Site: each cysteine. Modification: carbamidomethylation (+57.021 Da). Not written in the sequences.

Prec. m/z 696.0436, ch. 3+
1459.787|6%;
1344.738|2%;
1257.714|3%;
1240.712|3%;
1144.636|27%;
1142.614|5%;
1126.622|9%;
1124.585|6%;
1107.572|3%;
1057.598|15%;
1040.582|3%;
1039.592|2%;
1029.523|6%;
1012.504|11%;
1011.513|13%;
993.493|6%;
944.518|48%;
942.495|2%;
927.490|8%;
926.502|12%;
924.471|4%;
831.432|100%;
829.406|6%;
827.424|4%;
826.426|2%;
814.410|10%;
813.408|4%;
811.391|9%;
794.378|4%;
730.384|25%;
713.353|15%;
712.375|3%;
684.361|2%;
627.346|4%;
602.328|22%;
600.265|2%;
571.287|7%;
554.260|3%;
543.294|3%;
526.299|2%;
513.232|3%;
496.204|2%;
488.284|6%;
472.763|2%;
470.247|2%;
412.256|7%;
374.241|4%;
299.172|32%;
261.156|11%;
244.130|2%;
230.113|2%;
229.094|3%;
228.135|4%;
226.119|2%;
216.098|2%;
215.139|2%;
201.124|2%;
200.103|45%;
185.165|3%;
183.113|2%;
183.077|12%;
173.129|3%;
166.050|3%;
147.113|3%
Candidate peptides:
* AQVINTN(+0.98)SLSLLTQNNLNK: 98%
Mods: deamidation on N7
Molecular formula: C88H152N26O32
Theoretical neutral mass: 2085.1066 Da
Explained intensity: 88%
Bonds covered: 17 of 18
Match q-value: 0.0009
Observed mass: 2085.109 Da
Residues whose order the peaks leave open: A1-Q2
Ion assignments:
1459.787|6% y13;
1344.738|2% y12;
1257.714|3% y11;
1240.712|3% none;
1144.636|27% y10;
1142.614|5% b11;
1126.622|9% y10-H2O;
1124.585|6% none;
1107.572|3% none;
1057.598|15% y9;
1040.582|3% y9-NH3;
1039.592|2% y9-H2O;
1029.523|6% b10;
1012.504|11% b10-NH3;
1011.513|13% b10-H2O;
993.493|6% none;
944.518|48% y8;
942.495|2% b9;
927.490|8% y8-NH3;
926.502|12% y8-H2O;
924.471|4% none;
831.432|100% y7;
829.406|6% b8;
827.424|4% none;
826.426|2% none;
814.410|10% y7-NH3;
813.408|4% none;
811.391|9% b8-H2O;
794.378|4% none;
730.384|25% y6;
713.353|15% y6-NH3;
712.375|3% none;
684.361|2% none;
627.346|4% b6;
602.328|22% y5;
600.265|2% none;
571.287|7% none;
554.260|3% none;
543.294|3% none;
526.299|2% b5;
513.232|3% none;
496.204|2% none;
488.284|6% y4;
472.763|2% y8(2+);
470.247|2% none;
412.256|7% b4;
374.241|4% y3;
299.172|32% b3;
261.156|11% y2;
244.130|2% y2-NH3;
230.113|2% int(TQ);
229.094|3% int(NN);
228.135|4% int(QV);
226.119|2% none;
216.098|2% int(NT);
215.139|2% int(LT);
201.124|2% int(SL);
200.103|45% b2;
185.165|3% none;
183.113|2% int(SL-H2O);
183.077|12% b2-NH3;
173.129|3% int(SL-CO);
166.050|3% none;
147.113|3% y1

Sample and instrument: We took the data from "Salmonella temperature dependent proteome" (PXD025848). The sample analysed here came from Salmonella enterica subsp. enterica serovar Typhimurium str. 14028S. The sample: strain: 14028s (NCTC 12023); genotype: wild type; material: whole cell lysate; treatment: growth temperature 20 °C; medium: LB medium. The digest was prepared with trypsin. Spectra were acquired on Q Exactive.